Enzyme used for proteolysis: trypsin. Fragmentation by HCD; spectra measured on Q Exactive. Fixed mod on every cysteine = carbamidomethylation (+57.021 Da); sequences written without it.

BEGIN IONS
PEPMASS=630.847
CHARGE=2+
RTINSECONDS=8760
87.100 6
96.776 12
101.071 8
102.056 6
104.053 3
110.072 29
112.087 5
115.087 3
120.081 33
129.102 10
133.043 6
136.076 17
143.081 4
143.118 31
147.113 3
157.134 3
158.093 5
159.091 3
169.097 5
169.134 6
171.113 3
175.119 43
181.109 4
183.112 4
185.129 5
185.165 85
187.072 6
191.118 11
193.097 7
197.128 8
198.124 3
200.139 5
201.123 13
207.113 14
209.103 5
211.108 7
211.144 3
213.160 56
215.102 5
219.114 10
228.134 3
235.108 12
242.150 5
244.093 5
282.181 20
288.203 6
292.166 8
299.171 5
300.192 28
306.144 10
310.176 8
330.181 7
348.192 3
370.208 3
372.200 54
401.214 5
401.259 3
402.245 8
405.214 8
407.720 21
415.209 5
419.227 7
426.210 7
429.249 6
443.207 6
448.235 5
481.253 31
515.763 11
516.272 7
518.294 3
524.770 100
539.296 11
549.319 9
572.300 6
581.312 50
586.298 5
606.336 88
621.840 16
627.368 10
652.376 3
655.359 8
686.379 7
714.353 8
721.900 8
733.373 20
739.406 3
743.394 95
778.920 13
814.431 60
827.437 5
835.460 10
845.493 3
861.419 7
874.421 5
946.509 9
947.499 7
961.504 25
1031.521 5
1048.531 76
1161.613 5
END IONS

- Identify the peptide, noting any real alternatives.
    VLSFAHGFNIR	very strong

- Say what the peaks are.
  524.770 -> y9++; 743.394 -> y6; 606.336 -> y5; 185.165 -> a2; 1048.531 -> y9; 814.431 -> y7; 213.160 -> b2; 372.200 -> y6++; 581.312 -> y10++; 175.119 -> y1; 120.081 -> imm. F; 481.253 -> y8++; 110.072 -> imm. H; 300.192 -> b3; 961.504 -> y8; 407.720 -> y7++; 282.181 -> b3-H2O; 621.840 -> p-H2O++; 207.113 -> int. SF-CO; 201.123 -> int. LS; 235.108 -> int. SF; 191.118 -> int. FA-CO; 515.763 -> y9-H2O++; 219.114 -> int. FA; 306.144 -> int. SFA; 549.319 -> y4; 402.245 -> y3; 655.359 -> b6; 330.181 -> int. LSF-H2O; 419.227 -> int. LSFA; 443.207 -> int. SFAH; 572.300 -> y10-H2O++; 429.249 -> b4-H2O; 288.203 -> y2; 112.087 -> imm. R-NH3; 209.103 -> int. AH; 158.093 -> y1-NH3; 1161.613 -> y10; 200.139 -> int. NI-CO; 181.109 -> int. AH-CO; 183.112 -> int. LS-H2O; 228.134 -> int. NI; 518.294 -> b5; 348.192 -> int. LSF

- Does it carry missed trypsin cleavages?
  Zero.

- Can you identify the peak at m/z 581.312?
  The m/z 581.312 peak is y10++, meaning the last 10 residues (LSFAHGFNIR), charge 2+.